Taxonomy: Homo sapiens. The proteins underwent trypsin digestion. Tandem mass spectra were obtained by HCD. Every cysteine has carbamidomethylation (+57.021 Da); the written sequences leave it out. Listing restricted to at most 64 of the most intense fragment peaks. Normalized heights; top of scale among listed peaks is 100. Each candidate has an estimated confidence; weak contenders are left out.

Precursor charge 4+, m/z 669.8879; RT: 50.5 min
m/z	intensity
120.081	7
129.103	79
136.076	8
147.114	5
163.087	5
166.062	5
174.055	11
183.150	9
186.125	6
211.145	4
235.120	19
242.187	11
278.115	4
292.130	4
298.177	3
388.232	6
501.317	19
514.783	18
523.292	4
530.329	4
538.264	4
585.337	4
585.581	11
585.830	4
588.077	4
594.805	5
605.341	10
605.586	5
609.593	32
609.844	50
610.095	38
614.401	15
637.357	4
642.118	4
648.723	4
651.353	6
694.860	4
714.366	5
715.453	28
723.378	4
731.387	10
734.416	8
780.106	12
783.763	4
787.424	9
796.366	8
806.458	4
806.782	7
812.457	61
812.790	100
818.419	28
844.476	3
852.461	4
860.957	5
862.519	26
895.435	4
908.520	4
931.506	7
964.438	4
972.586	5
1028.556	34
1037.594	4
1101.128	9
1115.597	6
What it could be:
#1 LKPHEEPLRSEILSGKFTILNVR | 90%
Modifications: none | Calculated mass: 2675.5123 Da | Intensity explained: 52% | Cleavages seen: 9 of 22 | Protein match: Tyrosine-protein phosphatase non-receptor type 9 (PTPN9, P43378) | Location: 80-102 | Organism: Homo sapiens
Fragment ions:
m/z 388.232: y3
m/z 501.317: y4
m/z 614.401: y5
m/z 715.453: y6
m/z 862.519: y7
m/z 1101.128: y19 2+
m/z 734.416: y19 3+
m/z 780.106: y20 3+
m/z 812.457: y21 3+
m/z 609.593: y21 4+
m/z 242.187: b2
m/z 605.341: b5
m/z 806.458: b14-H2O 2+
m/z 120.081: immonium F
m/z 609.844: y21 4+ 13C
m/z 610.095: y21 4+ 13C2
m/z 812.790: y21 3+ 13C